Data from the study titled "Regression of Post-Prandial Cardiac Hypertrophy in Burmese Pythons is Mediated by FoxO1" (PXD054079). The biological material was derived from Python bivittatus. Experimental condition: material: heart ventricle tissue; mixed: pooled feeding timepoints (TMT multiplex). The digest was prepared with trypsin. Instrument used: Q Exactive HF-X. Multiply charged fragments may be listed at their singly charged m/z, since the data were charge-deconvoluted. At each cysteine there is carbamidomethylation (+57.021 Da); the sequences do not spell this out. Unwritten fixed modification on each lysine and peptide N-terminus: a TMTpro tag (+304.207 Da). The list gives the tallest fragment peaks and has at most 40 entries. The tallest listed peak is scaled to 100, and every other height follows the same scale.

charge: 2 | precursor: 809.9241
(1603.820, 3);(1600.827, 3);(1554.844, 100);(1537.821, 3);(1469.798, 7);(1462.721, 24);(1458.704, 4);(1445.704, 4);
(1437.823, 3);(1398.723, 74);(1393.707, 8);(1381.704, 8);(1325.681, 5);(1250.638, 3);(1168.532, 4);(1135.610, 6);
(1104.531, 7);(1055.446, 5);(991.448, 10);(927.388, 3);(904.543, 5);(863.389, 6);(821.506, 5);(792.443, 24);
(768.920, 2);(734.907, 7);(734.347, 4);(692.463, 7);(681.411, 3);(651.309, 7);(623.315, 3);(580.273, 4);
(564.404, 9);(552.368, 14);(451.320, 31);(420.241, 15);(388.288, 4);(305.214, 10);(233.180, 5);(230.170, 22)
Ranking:
- DCAM(+15.99)EQLK, secure
Modifications: oxidation on M4
Molecular formula: C55[13C]14H117N13[15N]4O22S2
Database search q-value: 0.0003
From protein: Catalase (CAT, A0A9F2WGG4)
Residues: 6-13
Organism: Python bivittatus
Order not fixed by the main ion series: none
Assigned peaks:
451.32 y1
420.24 b1
305.21 whole tag
991.45 b6-CH4SO
564.40 y2
1104.53 b7-CH4SO
651.31 b3
692.46 y3
863.39 b5-CH4SO
1135.61 y7-CH4SO
904.54 y5-CH4SO
821.51 y4
1055.45 b6
734.35 b4-CH4SO
580.27 b2
1168.53 b7
927.39 b5
623.32 a3